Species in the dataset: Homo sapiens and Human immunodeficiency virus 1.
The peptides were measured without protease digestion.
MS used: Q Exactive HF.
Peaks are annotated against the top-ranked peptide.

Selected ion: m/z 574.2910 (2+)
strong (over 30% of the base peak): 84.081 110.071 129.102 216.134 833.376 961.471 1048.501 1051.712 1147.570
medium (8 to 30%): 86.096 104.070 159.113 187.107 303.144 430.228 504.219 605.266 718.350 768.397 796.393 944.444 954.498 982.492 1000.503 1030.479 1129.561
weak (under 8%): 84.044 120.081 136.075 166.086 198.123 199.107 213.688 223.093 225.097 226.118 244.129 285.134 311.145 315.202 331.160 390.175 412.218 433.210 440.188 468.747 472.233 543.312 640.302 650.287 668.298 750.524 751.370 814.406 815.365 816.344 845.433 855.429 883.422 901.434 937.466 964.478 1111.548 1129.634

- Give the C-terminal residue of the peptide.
  Phenylalanine (F).

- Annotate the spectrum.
  - y1, 166.09
- y2, 303.14
- y3, 390.18
- y4, 504.22
- y5, 605.27
- y6, 718.35
- y7, 833.38
- y8, 961.47
- y9, 1048.50
- b2, 187.11
- b3, 315.20
- b4, 430.23
- b5, 543.31
- b8, 845.43
- b9, 982.49
- y2-18, 285.13
- y7-18, 815.37
- y7-17, 816.34
- y8-17, 944.44
- y8-18^2+, 472.23
- b4-18, 412.22
- b9-18, 964.48
- a2, 159.11
- a9, 954.50
- precursor, 1147.57
- int(SK-18), 198.12
- int(SK), 216.13
- int(SH), 225.10
- int(KD), 244.13
- int(SKD), 331.16
- int(TNSH), 440.19
- imm. K-17, 84.08
- imm. L/I, 86.10
- imm. H, 110.07
- imm. F, 120.08

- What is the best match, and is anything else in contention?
  1. VSKDLTNSHF [99%]

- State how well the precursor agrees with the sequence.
  By calculation the m/z is 574.2907, which means an error of +0.4 ppm.

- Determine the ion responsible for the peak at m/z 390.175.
  m/z 390.175 is identified as y3, representing the last 3 residues (SHF), charge 1+.

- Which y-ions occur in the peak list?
  y1, y2, y3, y4, y5, y6, y7, y8 and y9.

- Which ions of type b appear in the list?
  b2, b3, b4, b5, b8 and b9.